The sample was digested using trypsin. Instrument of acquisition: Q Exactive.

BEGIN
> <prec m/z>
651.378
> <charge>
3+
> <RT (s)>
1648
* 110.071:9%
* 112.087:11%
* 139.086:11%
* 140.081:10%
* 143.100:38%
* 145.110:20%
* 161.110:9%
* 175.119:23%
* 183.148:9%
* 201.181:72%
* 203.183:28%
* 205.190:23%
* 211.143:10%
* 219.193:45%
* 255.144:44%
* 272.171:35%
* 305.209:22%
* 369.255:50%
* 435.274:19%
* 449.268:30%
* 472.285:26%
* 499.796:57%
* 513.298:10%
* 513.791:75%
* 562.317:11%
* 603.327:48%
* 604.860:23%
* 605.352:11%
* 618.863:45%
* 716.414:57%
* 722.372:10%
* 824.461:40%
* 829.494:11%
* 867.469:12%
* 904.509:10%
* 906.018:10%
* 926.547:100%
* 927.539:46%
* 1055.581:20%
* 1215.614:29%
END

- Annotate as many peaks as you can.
  y(1) (175.119); y(2) (272.171); y(4) (472.285); y(5) (603.327); y(6) (716.414); y(7) (829.494); y(8) (926.547); y(9) (1055.581); y(10) (1215.614); b(1)^2 (369.255); b(2)^2 (449.268); b(3)^2 (513.791); b(4)^2 (562.317); b(5)^2 (618.863); y(2)-NH3 (255.144); int PI-CO (183.148); int PI (211.143); R-NH3 immonium (112.087); cleaved tag (305.209)

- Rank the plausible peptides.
    (itraq8)-K(itraq8)C(cam)EPIIMTVPR	very strong

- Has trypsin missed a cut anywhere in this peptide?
  Missed sites: 1, after K1.